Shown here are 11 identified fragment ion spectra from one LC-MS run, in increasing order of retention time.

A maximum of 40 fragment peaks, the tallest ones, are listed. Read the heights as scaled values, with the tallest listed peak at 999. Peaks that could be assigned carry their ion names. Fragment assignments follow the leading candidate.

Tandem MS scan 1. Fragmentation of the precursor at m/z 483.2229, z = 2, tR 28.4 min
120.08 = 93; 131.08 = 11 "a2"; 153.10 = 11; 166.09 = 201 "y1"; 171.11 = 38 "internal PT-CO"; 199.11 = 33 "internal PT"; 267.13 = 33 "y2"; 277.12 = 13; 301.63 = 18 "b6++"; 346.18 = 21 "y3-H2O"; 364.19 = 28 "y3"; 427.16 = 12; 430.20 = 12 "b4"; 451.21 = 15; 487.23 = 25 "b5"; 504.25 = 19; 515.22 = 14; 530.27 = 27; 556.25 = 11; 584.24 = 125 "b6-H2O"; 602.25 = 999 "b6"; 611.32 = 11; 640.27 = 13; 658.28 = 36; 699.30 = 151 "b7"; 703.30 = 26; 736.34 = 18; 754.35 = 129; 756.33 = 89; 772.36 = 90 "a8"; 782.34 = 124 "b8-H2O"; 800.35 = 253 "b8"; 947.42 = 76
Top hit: SARDGDPTF [99%]
PTMs: none | Elemental formula: C40H60N12O16 | Cleavages seen: 5 of 8 | Order not shown by the fragments: S1-D4

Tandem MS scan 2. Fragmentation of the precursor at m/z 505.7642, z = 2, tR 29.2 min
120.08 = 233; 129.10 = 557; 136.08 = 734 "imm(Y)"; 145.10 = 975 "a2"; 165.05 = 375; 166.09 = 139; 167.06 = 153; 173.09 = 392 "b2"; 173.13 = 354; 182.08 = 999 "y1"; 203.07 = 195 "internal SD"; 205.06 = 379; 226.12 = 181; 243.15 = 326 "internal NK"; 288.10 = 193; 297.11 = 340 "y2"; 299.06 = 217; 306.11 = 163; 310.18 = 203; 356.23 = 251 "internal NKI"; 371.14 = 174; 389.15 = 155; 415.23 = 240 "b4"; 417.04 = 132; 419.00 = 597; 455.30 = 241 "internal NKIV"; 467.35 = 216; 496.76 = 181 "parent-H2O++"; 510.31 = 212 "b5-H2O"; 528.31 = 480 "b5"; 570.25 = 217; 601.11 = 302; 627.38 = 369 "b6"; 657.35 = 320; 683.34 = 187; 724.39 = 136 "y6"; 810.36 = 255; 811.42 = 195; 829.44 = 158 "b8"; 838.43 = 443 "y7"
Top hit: TANKIVSDY [99%]
PTMs: none | Elemental formula: C44H71N11O16 | Cleavages seen: 7 of 8 | Order not shown by the fragments: T1-A2

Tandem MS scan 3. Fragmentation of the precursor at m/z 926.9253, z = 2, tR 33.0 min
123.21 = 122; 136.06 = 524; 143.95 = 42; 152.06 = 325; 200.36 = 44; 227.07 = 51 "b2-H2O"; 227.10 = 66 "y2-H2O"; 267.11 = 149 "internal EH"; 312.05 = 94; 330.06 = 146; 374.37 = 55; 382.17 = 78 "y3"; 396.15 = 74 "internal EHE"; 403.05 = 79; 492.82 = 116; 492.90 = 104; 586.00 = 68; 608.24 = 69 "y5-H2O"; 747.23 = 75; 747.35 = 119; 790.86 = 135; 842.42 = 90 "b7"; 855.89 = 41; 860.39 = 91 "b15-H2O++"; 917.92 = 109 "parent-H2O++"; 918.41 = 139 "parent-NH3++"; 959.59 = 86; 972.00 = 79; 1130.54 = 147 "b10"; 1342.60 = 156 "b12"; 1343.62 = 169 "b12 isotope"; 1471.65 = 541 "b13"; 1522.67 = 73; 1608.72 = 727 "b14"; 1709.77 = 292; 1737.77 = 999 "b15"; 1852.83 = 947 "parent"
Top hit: EDTRLNINSSPDEHEP [90%]
PTMs: none | Elemental formula: C75H117N23O32 | Cleavages seen: 6 of 15 | Order not shown by the fragments: E1-I7, N8-S10, P11-D12

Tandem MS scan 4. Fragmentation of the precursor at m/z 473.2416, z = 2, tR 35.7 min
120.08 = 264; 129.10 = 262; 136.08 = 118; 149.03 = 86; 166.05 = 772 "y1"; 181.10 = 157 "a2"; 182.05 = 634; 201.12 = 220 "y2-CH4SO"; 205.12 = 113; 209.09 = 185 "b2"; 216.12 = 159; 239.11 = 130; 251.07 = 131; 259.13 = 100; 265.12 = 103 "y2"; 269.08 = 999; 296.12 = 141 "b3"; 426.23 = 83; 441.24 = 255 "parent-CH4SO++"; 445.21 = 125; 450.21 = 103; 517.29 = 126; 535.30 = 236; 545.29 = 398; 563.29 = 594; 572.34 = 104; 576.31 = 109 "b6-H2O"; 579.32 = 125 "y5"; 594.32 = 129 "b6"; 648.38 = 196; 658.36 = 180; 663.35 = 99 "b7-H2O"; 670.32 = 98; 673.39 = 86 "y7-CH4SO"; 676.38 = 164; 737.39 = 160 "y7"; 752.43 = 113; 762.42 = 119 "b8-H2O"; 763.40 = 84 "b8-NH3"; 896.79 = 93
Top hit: [Gln->pyro-Glu]-QPSAKVSVM[Oxidation] [99%]
PTMs: cyclisation to pyroglutamate on the N-terminus and oxidation on M9 | Elemental formula: C40H68N10O14S | Cleavages seen: 6 of 8 | Order not shown by the fragments: Q1-P2, K5-V6

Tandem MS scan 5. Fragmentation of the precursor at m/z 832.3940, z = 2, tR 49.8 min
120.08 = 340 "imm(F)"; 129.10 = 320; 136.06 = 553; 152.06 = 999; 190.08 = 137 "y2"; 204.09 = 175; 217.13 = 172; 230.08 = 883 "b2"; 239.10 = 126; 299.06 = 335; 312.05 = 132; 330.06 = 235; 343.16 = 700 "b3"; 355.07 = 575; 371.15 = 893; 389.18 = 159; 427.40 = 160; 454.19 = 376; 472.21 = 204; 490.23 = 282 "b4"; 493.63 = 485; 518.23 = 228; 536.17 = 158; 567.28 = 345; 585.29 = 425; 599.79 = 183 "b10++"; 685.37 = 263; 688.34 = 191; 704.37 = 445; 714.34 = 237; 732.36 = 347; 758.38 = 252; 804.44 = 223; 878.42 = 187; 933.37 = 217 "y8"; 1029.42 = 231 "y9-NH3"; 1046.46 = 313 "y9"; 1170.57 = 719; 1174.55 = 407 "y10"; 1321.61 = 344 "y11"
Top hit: DNIFKLENSHFENG [99%]
PTMs: none | Elemental formula: C73H106N20O25 | Cleavages seen: 7 of 13 | Order not shown by the fragments: D1-N2, E7-H10, F11-E12, N13-G14

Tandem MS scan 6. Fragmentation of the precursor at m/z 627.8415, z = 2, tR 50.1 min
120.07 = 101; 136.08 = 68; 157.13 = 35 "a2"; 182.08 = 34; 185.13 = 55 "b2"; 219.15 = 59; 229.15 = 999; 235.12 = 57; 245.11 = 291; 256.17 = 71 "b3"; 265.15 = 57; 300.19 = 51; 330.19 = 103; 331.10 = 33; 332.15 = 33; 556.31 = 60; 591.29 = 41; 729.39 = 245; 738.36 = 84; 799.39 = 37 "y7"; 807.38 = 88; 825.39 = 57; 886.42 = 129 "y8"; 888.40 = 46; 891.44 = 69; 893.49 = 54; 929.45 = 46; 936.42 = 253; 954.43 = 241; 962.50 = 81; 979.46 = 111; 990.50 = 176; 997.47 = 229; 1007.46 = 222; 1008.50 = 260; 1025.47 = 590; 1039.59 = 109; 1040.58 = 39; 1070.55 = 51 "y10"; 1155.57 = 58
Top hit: IAALSTLDNHSL [90%]
PTMs: none | Elemental formula: C54H91N15O19 | Cleavages seen: 4 of 11 | Order not shown by the fragments: I1-A2, T6-L12

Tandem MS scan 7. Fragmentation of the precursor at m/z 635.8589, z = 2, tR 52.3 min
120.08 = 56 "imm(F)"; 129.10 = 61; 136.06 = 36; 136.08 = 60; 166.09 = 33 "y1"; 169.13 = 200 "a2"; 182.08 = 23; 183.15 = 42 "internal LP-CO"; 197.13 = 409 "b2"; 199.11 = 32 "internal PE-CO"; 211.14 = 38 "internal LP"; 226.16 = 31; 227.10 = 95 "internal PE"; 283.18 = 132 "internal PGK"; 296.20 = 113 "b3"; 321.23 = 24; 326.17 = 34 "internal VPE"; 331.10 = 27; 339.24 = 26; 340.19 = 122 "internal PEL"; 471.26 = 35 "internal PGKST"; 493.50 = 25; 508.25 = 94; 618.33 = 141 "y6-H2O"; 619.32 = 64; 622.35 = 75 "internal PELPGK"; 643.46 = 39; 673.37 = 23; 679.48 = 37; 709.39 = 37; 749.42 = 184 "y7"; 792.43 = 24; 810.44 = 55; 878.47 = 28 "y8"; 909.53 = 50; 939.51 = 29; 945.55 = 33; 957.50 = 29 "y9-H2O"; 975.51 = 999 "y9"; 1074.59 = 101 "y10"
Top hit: VPVPELPGKSTF [90%]
PTMs: none | Elemental formula: C60H95N13O17 | Cleavages seen: 5 of 11 | Order not shown by the fragments: V1-P2, L6-T11

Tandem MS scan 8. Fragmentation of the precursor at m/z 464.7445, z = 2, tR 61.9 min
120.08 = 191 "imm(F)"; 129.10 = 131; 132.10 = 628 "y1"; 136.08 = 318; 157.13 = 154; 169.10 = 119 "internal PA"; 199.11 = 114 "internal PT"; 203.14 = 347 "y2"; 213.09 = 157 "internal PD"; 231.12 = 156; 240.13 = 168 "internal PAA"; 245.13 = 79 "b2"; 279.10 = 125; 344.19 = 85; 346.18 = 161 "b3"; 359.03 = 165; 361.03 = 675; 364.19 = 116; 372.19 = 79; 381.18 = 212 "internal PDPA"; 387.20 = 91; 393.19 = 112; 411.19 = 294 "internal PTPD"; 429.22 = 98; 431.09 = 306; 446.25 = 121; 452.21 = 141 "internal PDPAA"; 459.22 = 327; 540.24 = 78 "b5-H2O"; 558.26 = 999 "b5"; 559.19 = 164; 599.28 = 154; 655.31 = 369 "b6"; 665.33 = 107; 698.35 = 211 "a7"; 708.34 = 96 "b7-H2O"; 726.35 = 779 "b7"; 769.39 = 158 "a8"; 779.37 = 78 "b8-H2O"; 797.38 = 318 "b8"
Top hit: FPTPDPAAL [98%]
PTMs: none | Elemental formula: C44H65N9O13 | Cleavages seen: 6 of 8 | Order not shown by the fragments: F1-P2, P4-D5

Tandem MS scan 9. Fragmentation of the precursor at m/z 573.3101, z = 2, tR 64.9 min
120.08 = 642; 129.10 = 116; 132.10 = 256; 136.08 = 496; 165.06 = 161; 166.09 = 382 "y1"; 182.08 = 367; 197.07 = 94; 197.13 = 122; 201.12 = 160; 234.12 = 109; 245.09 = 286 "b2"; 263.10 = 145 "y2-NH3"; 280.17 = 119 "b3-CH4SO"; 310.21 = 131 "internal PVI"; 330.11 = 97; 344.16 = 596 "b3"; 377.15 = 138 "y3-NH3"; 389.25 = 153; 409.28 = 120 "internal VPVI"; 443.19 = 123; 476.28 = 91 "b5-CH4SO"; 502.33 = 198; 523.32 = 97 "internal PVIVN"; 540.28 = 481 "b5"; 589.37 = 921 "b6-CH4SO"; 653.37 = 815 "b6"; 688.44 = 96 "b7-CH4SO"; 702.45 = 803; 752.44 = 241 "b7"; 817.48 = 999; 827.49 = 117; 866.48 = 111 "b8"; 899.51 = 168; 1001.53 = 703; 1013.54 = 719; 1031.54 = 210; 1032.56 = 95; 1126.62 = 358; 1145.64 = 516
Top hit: M[Oxidation]PVPVIVNNF [99%]
PTMs: oxidation on M1 | Elemental formula: C53H84N12O14S | Cleavages seen: 7 of 9 | Order not shown by the fragments: M1-P2, P4-V5

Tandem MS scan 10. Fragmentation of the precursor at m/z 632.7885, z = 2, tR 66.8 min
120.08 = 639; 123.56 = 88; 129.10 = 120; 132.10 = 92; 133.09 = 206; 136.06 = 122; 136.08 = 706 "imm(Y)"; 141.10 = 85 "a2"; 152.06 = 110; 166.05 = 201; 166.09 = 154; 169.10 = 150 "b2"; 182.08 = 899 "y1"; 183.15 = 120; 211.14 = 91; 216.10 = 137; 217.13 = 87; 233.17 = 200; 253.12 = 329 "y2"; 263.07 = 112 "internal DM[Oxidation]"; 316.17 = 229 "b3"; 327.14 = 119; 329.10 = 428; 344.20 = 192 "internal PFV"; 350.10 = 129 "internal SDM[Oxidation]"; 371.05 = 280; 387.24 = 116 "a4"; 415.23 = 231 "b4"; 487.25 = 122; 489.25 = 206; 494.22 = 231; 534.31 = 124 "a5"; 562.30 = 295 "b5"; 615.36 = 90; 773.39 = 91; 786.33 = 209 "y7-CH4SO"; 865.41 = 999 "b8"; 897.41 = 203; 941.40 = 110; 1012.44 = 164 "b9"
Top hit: APFVFTSDM[Oxidation]AY [99%]
PTMs: oxidation on M9 | Elemental formula: C59H81N11O18S | Cleavages seen: 7 of 10 | Order not shown by the fragments: A1-P2, T6-D8

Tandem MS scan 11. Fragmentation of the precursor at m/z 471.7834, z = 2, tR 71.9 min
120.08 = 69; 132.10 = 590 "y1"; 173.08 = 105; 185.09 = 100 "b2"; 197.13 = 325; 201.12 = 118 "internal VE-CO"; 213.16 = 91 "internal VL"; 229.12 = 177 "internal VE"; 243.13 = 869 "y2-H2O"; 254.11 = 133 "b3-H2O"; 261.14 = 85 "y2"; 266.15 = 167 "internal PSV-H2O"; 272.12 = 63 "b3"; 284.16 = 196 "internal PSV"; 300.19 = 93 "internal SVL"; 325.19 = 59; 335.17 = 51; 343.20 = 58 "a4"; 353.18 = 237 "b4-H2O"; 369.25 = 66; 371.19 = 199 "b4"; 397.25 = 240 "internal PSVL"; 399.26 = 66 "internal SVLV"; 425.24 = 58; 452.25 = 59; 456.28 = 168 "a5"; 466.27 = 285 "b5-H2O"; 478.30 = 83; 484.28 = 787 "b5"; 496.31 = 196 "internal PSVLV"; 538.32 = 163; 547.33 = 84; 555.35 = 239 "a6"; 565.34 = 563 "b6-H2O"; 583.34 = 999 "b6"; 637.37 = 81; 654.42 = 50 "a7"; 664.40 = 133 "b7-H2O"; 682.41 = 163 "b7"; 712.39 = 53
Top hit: SPSVLVVEL [99%]
PTMs: none | Elemental formula: C43H75N9O14 | Cleavages seen: 7 of 8 | Order not shown by the fragments: S1-P2

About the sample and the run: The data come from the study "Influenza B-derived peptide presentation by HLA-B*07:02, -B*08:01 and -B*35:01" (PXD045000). Sampled organism(s): Homo sapiens. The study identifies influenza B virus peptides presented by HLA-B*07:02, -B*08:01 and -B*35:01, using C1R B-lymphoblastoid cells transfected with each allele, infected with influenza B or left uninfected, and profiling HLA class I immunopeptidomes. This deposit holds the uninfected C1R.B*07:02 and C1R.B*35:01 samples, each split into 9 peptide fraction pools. Cryomilled cell lysis, HLA-I immunoaffinity purification with W6/32, acid elution, RP-HPLC fractionation pooled into 9 pools, iRT peptides spiked; DDA LC-MS/MS on Q Exactive Plus. Experimental condition: strain: C1R.B*35:01; material: B-lymphoblastoid cells; genotype: transfected with HLA-B*35:01; treatment: uninfected; extract: HLA class I peptides immunopurified with W6/32 antibody; fraction: pool 1. Was there a digestion step? No, the peptides were measured without protease treatment.